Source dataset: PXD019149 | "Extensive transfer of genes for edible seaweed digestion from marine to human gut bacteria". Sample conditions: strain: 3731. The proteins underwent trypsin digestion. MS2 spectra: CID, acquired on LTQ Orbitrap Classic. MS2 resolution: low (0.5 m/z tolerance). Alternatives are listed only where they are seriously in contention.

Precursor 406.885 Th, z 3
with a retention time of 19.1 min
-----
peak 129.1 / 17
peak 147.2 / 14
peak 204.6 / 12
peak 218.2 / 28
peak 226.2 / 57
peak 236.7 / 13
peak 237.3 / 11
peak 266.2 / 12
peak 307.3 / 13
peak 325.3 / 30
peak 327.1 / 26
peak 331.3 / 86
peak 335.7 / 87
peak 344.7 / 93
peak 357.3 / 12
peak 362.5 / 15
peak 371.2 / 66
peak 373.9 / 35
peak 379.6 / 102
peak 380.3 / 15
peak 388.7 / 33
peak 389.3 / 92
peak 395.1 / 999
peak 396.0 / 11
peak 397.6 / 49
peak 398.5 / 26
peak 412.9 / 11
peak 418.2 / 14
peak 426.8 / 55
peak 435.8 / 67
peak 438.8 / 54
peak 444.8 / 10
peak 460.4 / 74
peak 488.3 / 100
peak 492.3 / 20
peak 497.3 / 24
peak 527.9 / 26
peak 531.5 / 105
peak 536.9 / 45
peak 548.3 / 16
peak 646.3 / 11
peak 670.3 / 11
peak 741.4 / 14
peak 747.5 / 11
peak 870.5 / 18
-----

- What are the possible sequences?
  KPVM(+15.99)TDAEIAK (confidence 99%)

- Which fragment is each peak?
  y2 (218.2), b2 (226.2), b3 (325.3), y3 (331.3), b6-H2O^2 (335.7), b6^2 (344.7), b7-H2O^2 (371.2), b8-H2O^2 (435.8), y8-H2O^2 (438.8), y4 (460.4), y9-H2O^2 (488.3), b9-H2O^2 (492.3), y9^2 (497.3), b10-H2O^2 (527.9), y5 (531.5), y7 (747.5)

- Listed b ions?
  b2, b3 and b6.

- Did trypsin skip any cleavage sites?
  None present.

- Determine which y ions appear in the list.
  y2, y3, y4, y5, y7 and y9.

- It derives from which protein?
  DUF4890 domain-containing protein (K0H07_01870, A0AAW4Z2D2), residues 103 to 113; it is shared, with other genes numbering 6.